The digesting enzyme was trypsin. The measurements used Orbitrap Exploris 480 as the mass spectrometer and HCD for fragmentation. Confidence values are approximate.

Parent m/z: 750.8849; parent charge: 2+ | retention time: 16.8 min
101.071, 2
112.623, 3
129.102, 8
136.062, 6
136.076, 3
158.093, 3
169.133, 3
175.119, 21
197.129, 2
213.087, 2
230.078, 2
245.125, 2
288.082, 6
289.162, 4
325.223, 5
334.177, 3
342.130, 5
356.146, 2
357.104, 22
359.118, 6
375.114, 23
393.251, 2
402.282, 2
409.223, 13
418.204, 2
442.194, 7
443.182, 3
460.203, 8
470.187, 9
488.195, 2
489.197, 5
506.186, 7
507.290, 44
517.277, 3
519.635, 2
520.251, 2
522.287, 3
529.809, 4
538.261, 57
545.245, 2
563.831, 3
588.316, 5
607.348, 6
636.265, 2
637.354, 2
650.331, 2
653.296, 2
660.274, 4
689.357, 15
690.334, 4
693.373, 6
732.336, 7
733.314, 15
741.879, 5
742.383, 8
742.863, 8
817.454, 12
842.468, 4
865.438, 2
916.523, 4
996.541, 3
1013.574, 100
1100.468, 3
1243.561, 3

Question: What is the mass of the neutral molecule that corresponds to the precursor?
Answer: Computed: 1499.755 Da. Method: (m/z − 1.00728) × 2.

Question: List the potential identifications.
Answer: DGDSIPVKTAVEGGR
How sure: 99%

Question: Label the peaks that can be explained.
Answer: 158.093 [y1-NH3], 169.133 [int PV-CO], 175.119 [y1], 197.129 [int PV], 288.082 [b3], 289.162 [y3], 325.223 [int PVK], 357.104 [b4-H2O], 375.114 [b4], 418.204 [y4], 460.203 [a5], 470.187 [b5-H2O], 488.195 [b5], 507.290 [y10++], 517.277 [y5], 563.831 [y11++], 607.348 [y12++], 689.357 [y7], 693.373 [y14++], 741.879 [precursor-H2O++], 742.383 [precursor-H2O++ isotope], 817.454 [y8], 916.523 [y9], 996.541 [y10-NH3], 1013.574 [y10]

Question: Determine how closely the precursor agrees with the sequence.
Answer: theoretical_mz=750.8863; error=-1.8 ppm.

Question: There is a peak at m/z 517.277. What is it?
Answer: That's y5 at m/z 517.277, in other words the last 5 residues (VEGGR), charge 1+.

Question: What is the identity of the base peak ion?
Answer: Peak m/z 1013.574 -> y10: the last 10 residues (PVKTAVEGGR), charge 1+.

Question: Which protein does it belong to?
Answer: Glycosyl hydrolase family 98 putative carbohydrate binding module (Amuc_1438, B2UKY7), residues 598 to 612.